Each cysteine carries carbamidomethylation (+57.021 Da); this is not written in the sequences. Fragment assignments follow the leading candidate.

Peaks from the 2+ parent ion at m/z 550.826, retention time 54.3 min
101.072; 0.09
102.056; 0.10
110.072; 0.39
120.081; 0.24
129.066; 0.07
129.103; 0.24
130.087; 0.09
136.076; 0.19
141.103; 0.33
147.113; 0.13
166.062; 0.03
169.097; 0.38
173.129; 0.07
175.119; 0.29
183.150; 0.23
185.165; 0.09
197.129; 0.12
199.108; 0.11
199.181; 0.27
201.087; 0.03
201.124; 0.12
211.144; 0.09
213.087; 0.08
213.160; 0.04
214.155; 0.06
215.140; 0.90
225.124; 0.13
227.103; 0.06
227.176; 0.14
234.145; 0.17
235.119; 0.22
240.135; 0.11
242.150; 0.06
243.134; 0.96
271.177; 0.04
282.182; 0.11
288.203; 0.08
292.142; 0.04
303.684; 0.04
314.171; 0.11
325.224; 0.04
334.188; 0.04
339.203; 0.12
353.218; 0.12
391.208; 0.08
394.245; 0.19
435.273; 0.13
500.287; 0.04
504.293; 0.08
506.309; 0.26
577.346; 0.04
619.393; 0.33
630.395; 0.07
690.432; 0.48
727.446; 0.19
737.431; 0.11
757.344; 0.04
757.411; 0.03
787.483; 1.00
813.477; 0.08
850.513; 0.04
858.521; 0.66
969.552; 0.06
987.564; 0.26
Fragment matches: 175.119 y1 +R, 288.203 y2 +L, 435.273 y3 +F, 506.309 y4 +A, 619.393 y5 +L, 690.432 y6 +A, 787.483 y7 +P, 394.245 y7(2+), 858.521 y8 +A, 987.564 y9 +E, 243.134 b2 +IE, 314.171 b3 +A, 271.177 y2-NH3, 969.552 y9-H2O, 225.124 b2-H2O, 215.140 a2, 141.103 int. AP-CO, 169.097 int. AP, 201.087 int. EA, 240.135 int. APA, 282.182 int. PAL, 353.218 int. APAL, 500.287 int. PALAF, 102.056 imm E, 120.081 imm F
Peptide: IEAPALAFLR
How sure: confident
Modifications: none | Molecular formula: C52H85N13O13 | Calculated mass: 1099.6390 Da | Matched intensity: 64% | Backbone bonds with an ion: 9 of 9 | Neutral mass: 1099.637 Da | Order taken from the database: none

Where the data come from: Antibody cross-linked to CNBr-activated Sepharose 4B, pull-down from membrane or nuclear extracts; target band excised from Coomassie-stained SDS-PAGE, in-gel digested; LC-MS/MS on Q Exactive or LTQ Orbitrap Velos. The sample: material: SDS-PAGE gel band of immunoprecipitate; treatment: immunoprecipitation with monoclonal antibody; extract: antibody pull-down, in-gel digest. Peptides were produced with trypsin as the protease. Fragmentation was done with HCD.